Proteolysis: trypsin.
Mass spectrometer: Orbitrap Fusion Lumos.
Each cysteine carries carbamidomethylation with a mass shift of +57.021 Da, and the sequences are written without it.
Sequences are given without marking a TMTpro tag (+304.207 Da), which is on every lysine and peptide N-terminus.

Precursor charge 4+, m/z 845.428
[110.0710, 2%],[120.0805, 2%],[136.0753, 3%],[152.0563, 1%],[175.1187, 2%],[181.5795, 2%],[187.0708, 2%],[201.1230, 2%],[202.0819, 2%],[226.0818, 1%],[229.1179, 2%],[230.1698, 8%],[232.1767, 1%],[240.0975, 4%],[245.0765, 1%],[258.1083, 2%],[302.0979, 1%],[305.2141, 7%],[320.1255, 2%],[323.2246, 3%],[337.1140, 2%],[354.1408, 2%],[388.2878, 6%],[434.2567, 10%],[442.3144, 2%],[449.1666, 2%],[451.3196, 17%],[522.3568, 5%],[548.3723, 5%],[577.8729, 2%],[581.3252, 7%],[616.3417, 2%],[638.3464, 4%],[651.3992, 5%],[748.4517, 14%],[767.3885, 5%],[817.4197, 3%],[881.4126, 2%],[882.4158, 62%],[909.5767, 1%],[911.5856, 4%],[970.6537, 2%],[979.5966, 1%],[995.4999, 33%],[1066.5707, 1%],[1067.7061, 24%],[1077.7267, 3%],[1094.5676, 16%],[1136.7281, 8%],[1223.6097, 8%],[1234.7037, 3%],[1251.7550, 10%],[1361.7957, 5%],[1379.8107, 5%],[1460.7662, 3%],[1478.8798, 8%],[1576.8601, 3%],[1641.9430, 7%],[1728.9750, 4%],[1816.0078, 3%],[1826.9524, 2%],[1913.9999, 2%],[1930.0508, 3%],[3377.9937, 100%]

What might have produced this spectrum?
EFGEDLVEQNSSYVQDS(ph)PSKK, high, 99%

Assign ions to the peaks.
451.3196 → y1
442.3144 → y2^2
970.6537 → y3
1067.7061 → y4
1234.7037 → y5
1576.8601 → y8
1826.9524 → y10
1913.9999 → y11
434.2567 → b1
581.3252 → b2
638.3464 → b3
767.3885 → b4
882.4158 → b5
995.4999 → b6
1094.5676 → b7
1223.6097 → b8
1136.7281 → y5-H3PO4
1251.7550 → y6-H3PO4
1379.8107 → y7-H3PO4
1460.7662 → y7-NH3
1478.8798 → y8-H3PO4
1641.9430 → y9-H3PO4
1728.9750 → y10-H3PO4
1816.0078 → y11-H3PO4
1930.0508 → y12-H3PO4
1066.5707 → a7
187.0708 → GE internal
201.1230 → DL-CO internal
202.0819 → NS internal
229.1179 → DL internal
240.0975 → EQ-H2O internal
245.0765 → ED internal
258.1083 → EQ internal
302.0979 → GED internal
449.1666 → FGED internal
120.0805 → imm(F)
136.0753 → imm(Y)
305.2141 → whole tag

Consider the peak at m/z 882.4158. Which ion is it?
That's b5 at m/z 882.4158, in other words the first 5 residues (EFGED), charge 1+.